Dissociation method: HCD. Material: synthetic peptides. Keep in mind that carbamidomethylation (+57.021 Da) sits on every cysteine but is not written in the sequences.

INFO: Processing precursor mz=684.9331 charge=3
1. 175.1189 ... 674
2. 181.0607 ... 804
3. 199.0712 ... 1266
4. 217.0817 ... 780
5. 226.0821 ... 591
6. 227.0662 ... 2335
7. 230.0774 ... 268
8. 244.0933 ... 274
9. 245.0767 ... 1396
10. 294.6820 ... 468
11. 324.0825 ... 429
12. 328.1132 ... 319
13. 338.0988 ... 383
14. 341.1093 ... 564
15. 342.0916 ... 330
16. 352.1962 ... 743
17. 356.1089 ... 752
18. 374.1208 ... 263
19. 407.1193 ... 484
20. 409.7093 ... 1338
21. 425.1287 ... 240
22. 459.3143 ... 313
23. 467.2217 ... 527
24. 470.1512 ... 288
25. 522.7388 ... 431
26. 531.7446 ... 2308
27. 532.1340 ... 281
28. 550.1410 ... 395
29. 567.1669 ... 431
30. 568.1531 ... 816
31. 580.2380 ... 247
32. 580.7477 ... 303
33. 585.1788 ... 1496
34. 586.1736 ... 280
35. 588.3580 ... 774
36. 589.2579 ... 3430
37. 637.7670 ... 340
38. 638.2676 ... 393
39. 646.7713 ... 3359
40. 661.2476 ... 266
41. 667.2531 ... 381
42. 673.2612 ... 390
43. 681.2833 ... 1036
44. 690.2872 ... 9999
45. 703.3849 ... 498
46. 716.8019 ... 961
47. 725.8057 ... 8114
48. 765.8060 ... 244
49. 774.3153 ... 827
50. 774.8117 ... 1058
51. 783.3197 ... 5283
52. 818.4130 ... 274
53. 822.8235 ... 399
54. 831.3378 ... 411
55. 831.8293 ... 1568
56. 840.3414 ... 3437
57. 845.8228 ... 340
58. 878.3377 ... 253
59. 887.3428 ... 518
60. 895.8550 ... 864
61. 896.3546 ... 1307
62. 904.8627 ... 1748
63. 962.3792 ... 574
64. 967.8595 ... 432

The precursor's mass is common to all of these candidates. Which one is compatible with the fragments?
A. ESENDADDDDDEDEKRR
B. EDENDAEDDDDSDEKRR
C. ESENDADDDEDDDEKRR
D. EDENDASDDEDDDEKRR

Option D, EDENDASDDEDDDEKRR. Matched b and y ions per candidate: 11 for A, 14 for B, 14 for C and 20 for D.

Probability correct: 0.99
Identified fragments: y1 +R at 175.1189; y3 +KR at 459.3143; y4 +E at 588.3580; y4^2 at 294.6820; y5 +D at 703.3849; y5^2 at 352.1962; y6 +D at 818.4130; y6^2 at 409.7093; y7^2 +D at 467.2217; y8^2 +E at 531.7446; y9^2 +D at 589.2579; y10^2 +D at 646.7713; y11^2 +S at 690.2872; y12^2 +A at 725.8057; y13^2 +D at 783.3197; y14^2 +N at 840.3414; y15^2 +E at 904.8627; y16^2 +D at 962.3792; b2 +ED at 245.0767; b3 +E at 374.1208; y8-H2O^2 at 522.7388; y9-NH3^2 at 580.7477; y10-H2O^2 at 637.7670; y11-H2O^2 at 681.2833; y12-H2O^2 at 716.8019; y13-H2O^2 at 774.3153; y13-NH3^2 at 774.8117; y14-H2O^2 at 831.3378; y14-NH3^2 at 831.8293; y15-H2O^2 at 895.8550; y15-NH3^2 at 896.3546; b2-H2O at 227.0662; b3-H2O at 356.1089; b4-H2O at 470.1512; b5-H2O at 585.1788; a2 at 217.0817; EN-H2O internal at 226.0821; ND internal at 230.0774; EN internal at 244.0933; y10-H2O^2 isotope at 638.2676